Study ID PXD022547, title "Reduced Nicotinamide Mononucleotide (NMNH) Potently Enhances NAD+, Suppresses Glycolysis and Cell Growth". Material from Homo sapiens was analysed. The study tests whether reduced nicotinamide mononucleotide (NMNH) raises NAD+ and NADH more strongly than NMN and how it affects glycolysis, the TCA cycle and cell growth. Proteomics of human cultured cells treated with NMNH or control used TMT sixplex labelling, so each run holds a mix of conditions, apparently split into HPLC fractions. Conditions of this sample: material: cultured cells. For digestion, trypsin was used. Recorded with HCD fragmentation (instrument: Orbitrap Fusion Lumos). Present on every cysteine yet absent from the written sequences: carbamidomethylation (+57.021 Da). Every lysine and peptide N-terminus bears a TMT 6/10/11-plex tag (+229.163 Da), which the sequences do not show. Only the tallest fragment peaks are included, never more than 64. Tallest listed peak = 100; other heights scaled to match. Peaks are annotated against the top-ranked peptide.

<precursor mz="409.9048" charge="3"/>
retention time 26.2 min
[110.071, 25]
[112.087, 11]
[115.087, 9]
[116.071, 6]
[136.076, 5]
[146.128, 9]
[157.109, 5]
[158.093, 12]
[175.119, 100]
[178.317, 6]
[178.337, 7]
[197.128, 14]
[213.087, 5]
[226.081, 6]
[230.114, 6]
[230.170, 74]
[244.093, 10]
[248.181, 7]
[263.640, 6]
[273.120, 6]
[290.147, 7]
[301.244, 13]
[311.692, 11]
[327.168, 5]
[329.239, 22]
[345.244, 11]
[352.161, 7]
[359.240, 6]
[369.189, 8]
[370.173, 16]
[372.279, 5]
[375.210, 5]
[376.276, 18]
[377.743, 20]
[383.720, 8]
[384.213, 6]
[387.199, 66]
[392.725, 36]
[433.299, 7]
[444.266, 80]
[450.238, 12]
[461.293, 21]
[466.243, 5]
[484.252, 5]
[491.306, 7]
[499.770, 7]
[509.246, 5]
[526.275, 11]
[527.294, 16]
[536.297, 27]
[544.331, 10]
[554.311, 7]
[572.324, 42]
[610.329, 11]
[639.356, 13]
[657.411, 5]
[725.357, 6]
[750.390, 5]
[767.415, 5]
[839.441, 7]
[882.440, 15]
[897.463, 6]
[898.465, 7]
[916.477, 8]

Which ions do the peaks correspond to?
175.12: y1
290.15: y2
387.20: y3
392.73: y6^2
450.24: y7^2
329.24: b1
444.27: b2
572.32: b3
527.29: b7^2
157.11: y1-H2O
158.09: y1-NH3
273.12: y2-NH3
369.19: y3-H2O
370.17: y3-NH3
526.28: y4-NH3
263.64: y4-NH3^2
639.36: y5-NH3
767.42: y6-NH3
383.72: y6-H2O^2
384.21: y6-NH3^2
882.44: y7-NH3
554.31: b3-H2O
301.24: a1
544.33: a3
213.09: int(PD)
244.09: int(DQ)
112.09: imm. R-NH3
230.17: intact tag

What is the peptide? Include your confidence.
* VDQIRPDR, almost certain, 99%

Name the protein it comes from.
Probable ATP-dependent RNA helicase DDX5 (DDX5, P17844), residues 266 to 273; the same sequence is also encoded elsewhere (other genes: 1).

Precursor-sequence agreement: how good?
Since the calculated m/z is 409.9051, the error works out to -0.7 ppm.